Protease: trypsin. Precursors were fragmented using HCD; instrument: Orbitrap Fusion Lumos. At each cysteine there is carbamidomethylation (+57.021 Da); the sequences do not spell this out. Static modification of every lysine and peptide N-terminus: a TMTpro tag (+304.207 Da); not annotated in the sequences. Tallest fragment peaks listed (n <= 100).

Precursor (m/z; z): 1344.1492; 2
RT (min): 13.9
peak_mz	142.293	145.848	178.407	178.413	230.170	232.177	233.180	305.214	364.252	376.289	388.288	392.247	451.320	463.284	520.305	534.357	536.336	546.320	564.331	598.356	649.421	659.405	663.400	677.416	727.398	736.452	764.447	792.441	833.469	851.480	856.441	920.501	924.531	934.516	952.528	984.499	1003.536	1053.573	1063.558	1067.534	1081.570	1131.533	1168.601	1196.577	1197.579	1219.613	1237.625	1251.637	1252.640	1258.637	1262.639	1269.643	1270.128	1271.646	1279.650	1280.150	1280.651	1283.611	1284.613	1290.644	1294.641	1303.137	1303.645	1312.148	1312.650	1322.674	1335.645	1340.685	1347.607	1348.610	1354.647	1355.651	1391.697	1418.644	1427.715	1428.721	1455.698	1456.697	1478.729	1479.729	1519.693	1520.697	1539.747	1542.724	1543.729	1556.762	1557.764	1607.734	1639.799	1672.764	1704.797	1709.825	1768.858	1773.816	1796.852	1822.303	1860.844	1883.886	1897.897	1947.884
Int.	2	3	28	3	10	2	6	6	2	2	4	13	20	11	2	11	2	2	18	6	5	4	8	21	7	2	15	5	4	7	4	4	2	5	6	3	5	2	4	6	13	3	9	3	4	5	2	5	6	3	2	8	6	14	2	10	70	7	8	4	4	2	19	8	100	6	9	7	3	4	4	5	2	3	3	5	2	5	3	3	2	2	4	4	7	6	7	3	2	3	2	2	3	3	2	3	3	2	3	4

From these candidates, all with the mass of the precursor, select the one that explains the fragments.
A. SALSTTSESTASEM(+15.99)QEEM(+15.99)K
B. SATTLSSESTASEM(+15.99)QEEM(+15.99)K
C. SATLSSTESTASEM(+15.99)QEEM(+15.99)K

Choose C, SATLSSTESTASEM(+15.99)QEEM(+15.99)K. Match counts for b and y ions: 20 for A, 19 for B and 22 for C.

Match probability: 99%
Interpreted peaks: 451.320 (y1) | 598.356 (y2) | 727.398 (y3) | 856.441 (y4) | 984.499 (y5) | 1131.533 (y6) | 1347.607 (y8) | 1418.644 (y9) | 1519.693 (y10) | 392.247 (b1) | 463.284 (b2) | 564.331 (b3) | 677.416 (b4) | 764.447 (b5) | 851.480 (b6) | 952.528 (b7) | 1081.570 (b8) | 1168.601 (b9) | 1269.643 (b10) | 1340.685 (b11) | 1427.715 (b12) | 1556.762 (b13) | 534.357 (y2-CH4SO) | 663.400 (y3-CH4SO) | 792.441 (y4-CH4SO) | 920.501 (y5-CH4SO) | 1067.534 (y6-CH4SO) | 1196.577 (y7-CH4SO) | 1283.611 (y8-CH4SO) | 1354.647 (y9-CH4SO) | 1455.698 (y10-CH4SO) | 1542.724 (y11-CH4SO) | 546.320 (b3-H2O) | 659.405 (b4-H2O) | 833.469 (b6-H2O) | 934.516 (b7-H2O) | 1063.558 (b8-H2O) | 1251.637 (b10-H2O) | 1322.674 (b11-H2O) | 1639.799 (b14-CH4SO) | 364.252 (a1) | 536.336 (a3) | 649.421 (a4) | 736.452 (a5) | 924.531 (a7) | 1053.573 (a8) | 1312.148 (parent-CH4SO²⁺) | 1335.645 (parent-NH3²⁺) | 305.214 (tag ion) | 1197.579 (y7-CH4SO+i) | 1252.640 (b10-H2O+i) | 1284.613 (y8-CH4SO+i) | 1348.610 (y8+i) | 1355.651 (y9-CH4SO+i) | 1428.721 (b12+i) | 1520.697 (y10+i) | 1557.764 (b13+i)